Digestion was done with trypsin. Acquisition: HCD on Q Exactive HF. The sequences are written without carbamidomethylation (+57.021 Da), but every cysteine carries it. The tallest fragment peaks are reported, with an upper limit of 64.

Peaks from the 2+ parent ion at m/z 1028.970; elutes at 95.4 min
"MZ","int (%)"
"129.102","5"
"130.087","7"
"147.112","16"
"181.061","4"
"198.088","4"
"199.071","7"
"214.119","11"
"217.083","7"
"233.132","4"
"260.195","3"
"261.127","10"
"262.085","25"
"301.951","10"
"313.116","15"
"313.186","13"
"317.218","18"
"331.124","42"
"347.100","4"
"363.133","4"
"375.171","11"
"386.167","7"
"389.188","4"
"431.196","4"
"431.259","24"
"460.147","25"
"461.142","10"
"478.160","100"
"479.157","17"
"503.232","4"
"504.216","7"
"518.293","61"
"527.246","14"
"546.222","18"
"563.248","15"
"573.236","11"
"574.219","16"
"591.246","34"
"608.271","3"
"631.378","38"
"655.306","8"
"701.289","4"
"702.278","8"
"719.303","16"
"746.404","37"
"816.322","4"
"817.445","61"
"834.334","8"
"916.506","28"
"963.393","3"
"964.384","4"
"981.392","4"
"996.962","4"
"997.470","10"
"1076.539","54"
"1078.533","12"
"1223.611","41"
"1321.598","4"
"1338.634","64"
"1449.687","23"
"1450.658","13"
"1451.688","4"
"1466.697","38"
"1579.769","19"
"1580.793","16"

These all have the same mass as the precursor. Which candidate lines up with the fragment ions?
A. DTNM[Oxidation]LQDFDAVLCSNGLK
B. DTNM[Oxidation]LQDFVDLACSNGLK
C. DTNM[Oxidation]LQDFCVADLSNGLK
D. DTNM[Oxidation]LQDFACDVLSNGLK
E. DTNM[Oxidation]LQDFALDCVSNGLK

Pick C, DTNM[Oxidation]LQDFCVADLSNGLK.

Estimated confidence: firm
Peak labels: {"129.102": "y1-H2O", "130.087": "y1-NH3", "147.112": "y1", "199.071": "b2-H2O", "217.083": "b2", "233.132": "int(M[Oxidation]L-CO)", "260.195": "y2", "261.127": "int(M[Oxidation]L)", "262.085": "int(NM[Oxidation])", "313.116": "b3-H2O", "317.218": "y3", "331.124": "b3", "363.133": "int(TNM[Oxidation])", "375.171": "int(NM[Oxidation]L)", "431.259": "y4", "460.147": "b4-H2O", "478.160": "b4", "503.232": "int(NM[Oxidation]LQ)", "504.216": "int(M[Oxidation]LQD)", "518.293": "y5", "527.246": "b5-CH4SO", "563.248": "a5", "573.236": "b5-H2O", "574.219": "b5-NH3", "591.246": "b5", "631.378": "y6", "655.306": "b6-CH4SO", "701.289": "b6-H2O", "702.278": "b6-NH3", "719.303": "b6", "746.404": "y7", "816.322": "b7-H2O", "817.445": "y8", "834.334": "b7", "916.506": "y9", "963.393": "b8-H2O", "964.384": "b8-NH3", "981.392": "b8", "1076.539": "y10", "1223.611": "y11", "1321.598": "y12-NH3", "1338.634": "y12", "1449.687": "y13-NH3", "1466.697": "y13", "1579.769": "y14"}